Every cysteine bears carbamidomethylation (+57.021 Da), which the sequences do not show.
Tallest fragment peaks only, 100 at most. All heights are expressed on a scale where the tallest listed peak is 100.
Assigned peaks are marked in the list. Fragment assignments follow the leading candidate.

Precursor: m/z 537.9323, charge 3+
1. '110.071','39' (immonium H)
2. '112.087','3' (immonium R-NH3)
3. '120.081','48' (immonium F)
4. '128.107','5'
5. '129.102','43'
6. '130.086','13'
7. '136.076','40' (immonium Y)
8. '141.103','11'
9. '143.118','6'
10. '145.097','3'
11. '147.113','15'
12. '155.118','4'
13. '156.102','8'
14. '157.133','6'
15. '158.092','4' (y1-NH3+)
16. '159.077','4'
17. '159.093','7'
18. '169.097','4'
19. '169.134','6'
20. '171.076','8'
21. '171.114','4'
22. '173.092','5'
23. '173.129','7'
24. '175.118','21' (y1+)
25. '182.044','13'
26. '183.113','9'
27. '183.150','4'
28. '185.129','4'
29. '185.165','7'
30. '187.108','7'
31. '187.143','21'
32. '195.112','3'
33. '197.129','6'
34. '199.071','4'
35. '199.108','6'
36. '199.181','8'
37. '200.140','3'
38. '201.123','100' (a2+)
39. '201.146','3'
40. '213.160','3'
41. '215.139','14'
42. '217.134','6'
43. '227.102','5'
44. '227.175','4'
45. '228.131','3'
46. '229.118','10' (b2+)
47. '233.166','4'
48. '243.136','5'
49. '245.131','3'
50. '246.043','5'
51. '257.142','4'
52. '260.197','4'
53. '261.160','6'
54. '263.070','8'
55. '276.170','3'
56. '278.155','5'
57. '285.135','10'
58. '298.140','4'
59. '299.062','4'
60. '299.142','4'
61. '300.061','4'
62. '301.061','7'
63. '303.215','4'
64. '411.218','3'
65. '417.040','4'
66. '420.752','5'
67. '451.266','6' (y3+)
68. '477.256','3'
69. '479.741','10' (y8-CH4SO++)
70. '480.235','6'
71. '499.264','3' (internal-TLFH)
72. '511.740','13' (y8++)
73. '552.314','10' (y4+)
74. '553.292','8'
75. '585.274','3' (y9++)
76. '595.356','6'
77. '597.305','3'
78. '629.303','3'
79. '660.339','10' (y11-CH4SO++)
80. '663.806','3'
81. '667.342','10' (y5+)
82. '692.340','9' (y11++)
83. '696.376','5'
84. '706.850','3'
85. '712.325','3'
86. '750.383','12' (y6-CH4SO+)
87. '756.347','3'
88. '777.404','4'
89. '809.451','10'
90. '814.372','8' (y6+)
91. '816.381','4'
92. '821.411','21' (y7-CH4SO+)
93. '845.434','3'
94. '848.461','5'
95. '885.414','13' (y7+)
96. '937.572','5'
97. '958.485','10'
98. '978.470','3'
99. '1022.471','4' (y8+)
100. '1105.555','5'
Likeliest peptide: DITLFHAM[+15.9949]DTLYR 0.99
Chemical formula: C72H110N18O22S | Calculated mass: 1610.7763 Da | Precursor error: -0.7 ppm | Explained intensity: 45% | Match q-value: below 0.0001 | Taxon: Homo sapiens | Precursor neutral mass: 1610.775 Da

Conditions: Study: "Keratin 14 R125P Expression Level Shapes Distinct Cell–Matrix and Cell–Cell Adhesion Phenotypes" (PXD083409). Source species: Homo sapiens. The sample: material: integrin adhesion complexes from keratinocytes; time: 72 h culture; extract: DTBP-crosslinked integrin adhesion complex isolation, in-gel trypsin digestion. Proteins were proteolysed with trypsin. The experiment used Q Exactive HF as its mass spectrometer.